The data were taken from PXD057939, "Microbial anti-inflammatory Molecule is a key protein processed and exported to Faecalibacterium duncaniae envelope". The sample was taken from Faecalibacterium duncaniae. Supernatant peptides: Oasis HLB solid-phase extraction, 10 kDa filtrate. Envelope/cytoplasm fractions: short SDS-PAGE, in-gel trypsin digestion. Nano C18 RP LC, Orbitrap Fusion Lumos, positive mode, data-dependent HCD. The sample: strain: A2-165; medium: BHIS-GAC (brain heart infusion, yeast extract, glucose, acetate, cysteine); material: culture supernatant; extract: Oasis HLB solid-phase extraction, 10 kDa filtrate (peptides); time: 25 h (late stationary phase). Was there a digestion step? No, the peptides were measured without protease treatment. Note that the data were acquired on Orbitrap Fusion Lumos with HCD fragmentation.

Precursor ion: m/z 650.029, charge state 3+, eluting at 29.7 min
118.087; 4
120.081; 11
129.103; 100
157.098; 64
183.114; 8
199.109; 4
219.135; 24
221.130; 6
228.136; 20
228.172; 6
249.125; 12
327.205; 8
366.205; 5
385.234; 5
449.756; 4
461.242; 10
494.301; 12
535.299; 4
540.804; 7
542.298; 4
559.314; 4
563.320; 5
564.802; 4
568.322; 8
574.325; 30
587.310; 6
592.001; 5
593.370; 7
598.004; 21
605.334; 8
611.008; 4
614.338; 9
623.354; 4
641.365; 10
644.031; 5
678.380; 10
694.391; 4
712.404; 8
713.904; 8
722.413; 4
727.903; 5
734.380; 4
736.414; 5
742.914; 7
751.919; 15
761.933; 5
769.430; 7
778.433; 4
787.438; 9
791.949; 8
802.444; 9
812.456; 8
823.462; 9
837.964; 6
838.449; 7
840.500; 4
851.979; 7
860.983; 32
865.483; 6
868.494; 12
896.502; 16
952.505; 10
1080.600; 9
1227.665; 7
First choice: GVAPTKNTVKETEVKFTV
Certainty: very high, 99%
Theoretical neutral mass: 1947.0677 Da; Source protein: Microbial anti-inflammatory molecule (FAEPRAA2165_01342, C7H4X2); Species: Faecalibacterium duncaniae; Residues whose order the peaks leave open: G1-V2, K6-T8
Assigned peaks: 129.103 a_2, 157.098 b_2, 860.983 y_15 2+, 574.325 y_15 3+, 219.135 y_2, 598.004 y_16 3+, 228.136 b_3, 896.502 y_16 2+, 249.125 internal FT, 494.301 y_4, 868.494 b_9, 120.081 Imm-F, 641.365 internal PTKNTV, 952.505 y_8, 823.462 y_7, 1080.600 y_9, 605.334 b_12-NH3 2+, 327.205 internal PTK, 791.949 b_15 2+, 812.456 y_14 2+, 540.804 y_9 2+, 593.370 y_5, 769.430 b_8, 851.979 y_15-H2O 2+, 228.172 internal VK, 221.130 internal FT-CO, 865.483 b_16 2+, 644.031 precursor-H2O 3+, 761.933 y_13 2+, 727.903 b_14 2+, 366.205 y_3, 563.320 b_11 2+, 199.109 internal PT, 542.298 internal PTKNT, 722.413 y_6, 118.087 y_1, 840.500 a_9